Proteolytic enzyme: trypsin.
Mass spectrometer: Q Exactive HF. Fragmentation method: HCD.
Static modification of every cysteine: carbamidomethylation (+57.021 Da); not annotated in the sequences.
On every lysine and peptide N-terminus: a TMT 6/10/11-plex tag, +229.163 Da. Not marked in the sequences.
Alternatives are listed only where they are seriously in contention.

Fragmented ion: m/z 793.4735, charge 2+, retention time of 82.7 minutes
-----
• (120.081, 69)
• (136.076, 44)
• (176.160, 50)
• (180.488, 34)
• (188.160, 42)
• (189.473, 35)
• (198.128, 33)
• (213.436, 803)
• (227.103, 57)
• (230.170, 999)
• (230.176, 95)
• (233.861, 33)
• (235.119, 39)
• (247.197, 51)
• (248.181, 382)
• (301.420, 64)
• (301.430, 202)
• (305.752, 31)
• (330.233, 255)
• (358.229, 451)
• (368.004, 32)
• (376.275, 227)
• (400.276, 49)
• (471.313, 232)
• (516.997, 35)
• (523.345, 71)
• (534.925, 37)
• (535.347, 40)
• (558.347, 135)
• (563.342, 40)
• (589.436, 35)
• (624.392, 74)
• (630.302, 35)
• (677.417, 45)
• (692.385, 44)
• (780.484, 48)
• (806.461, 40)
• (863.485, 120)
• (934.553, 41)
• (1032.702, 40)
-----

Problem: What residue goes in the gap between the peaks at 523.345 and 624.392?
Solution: The step is 101.047; threonine (T) has residue mass 101.048 and matches it.

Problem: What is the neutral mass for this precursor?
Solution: That works out to 1584.932 Da: (m/z − 1.00728) × 2.

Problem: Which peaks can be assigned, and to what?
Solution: immonium F at 120.081 | intact tag at 230.170 | a1 at 330.233 | b1 at 358.229 | y1 at 376.275 | b2 at 471.313 | y2 at 523.345 | b3 at 558.347 | y3 at 624.392 | y5 at 780.484 | b5 at 806.461 | b6 at 863.485

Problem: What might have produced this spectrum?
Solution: QLSFTGVTFK
Estimated probability: 99%

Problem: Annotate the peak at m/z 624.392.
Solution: It is y3 at m/z 624.392: the last 3 residues (TFK), charge 1+.

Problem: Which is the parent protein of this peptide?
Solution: Protein strawberry notch homolog 1 (Sbno1, Q689Z5), residues 533 to 542.